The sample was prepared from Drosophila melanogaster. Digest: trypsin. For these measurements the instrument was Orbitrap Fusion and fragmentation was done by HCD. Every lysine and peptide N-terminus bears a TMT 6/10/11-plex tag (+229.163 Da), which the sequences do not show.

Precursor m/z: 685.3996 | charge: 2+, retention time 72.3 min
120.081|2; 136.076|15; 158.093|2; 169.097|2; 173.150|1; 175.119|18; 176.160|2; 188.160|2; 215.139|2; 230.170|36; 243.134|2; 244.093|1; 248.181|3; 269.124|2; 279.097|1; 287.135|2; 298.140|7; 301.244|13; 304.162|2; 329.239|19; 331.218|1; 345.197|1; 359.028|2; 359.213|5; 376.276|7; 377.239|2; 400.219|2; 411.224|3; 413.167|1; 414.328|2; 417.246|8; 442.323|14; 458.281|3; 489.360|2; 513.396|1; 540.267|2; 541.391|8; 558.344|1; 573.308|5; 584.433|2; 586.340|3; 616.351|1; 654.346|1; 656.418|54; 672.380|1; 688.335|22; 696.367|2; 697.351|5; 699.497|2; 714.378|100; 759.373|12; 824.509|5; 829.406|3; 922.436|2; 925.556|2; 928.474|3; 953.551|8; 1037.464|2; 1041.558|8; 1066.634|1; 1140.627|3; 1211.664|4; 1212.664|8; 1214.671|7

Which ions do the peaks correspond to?
175.119  y1 +R
304.162  y2 +E
417.246  y3 +L
714.378  y6 +PAE
829.406  y7 +D
928.474  y8 +V
1041.558  y9 +L
329.239  b1 +V
442.323  b2 +L
541.391  b3 +V
656.418  b4 +D
824.509  b6 +PA
953.551  b7 +E
1066.634  b8 +L
158.093  y1-NH3
287.135  y2-NH3
400.219  y3-NH3
696.367  y6-H2O
697.351  y6-NH3
301.244  a1
414.328  a2
513.396  a3
925.556  a7
169.097  int. PA
215.139  int. EL-CO
243.134  int. EL
298.140  int. PAE
411.224  int. PAEL
413.167  int. DPAE
540.267  int. PAELE
230.170  tag ion

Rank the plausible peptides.
1. VLVDPAELER - 0.99

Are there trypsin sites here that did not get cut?
It has none.

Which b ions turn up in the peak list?
b1, b2, b3, b4, b6, b7 and b8.

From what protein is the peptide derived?
Patj homolog (Patj, Q9NB04), residues 251 to 260.